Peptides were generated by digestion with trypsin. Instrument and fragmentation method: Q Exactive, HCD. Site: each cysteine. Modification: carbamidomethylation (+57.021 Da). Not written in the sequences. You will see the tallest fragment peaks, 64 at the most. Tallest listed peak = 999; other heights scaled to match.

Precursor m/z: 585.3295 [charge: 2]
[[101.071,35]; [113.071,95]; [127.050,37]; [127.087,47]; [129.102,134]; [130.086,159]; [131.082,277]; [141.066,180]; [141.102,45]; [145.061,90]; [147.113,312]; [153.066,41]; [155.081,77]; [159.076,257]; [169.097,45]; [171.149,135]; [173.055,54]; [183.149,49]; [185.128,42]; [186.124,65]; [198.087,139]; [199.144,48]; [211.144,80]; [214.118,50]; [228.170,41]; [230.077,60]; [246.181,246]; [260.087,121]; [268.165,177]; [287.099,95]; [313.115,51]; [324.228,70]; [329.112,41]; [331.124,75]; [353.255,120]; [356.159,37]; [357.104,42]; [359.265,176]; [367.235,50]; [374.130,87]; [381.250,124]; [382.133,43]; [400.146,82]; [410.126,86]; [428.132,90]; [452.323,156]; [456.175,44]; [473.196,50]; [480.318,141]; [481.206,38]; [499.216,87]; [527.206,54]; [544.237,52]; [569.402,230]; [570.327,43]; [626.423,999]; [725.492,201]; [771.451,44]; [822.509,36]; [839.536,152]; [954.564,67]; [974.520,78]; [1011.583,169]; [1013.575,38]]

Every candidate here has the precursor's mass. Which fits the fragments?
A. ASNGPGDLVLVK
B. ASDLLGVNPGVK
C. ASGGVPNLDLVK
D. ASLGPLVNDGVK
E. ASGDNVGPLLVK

Choice E (ASGDNVGPLLVK).

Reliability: 0.99
Assignments: internal SG-18 at 127.050; internal GP-28 at 127.087; y1-18 at 129.102; y1-17 at 130.086; a2 at 131.082; b2-18 at 141.066; internal SG at 145.061; y1 at 147.113; internal GP at 155.081; b2 at 159.076; internal GD at 173.055; internal PL-28 at 183.149; internal NV-28 at 186.124; b3-18 at 198.087; internal PL at 211.144; internal NV at 214.118; y2-18 at 228.170; internal DN at 230.077; y2 at 246.181; internal SGD at 260.087; internal GPL at 268.165; internal GDN at 287.099; b4-18 at 313.115; internal PLL at 324.228; b4 at 331.124; y3 at 359.265; internal VGPL at 367.235; internal SGDN at 374.130; internal GPLL at 381.250; b6-17 at 527.206; b6 at 544.237; y5 at 569.402; y6 at 626.423; y7 at 725.492; y8-17 at 822.509; y8 at 839.536; y9 at 954.564; y10 at 1011.583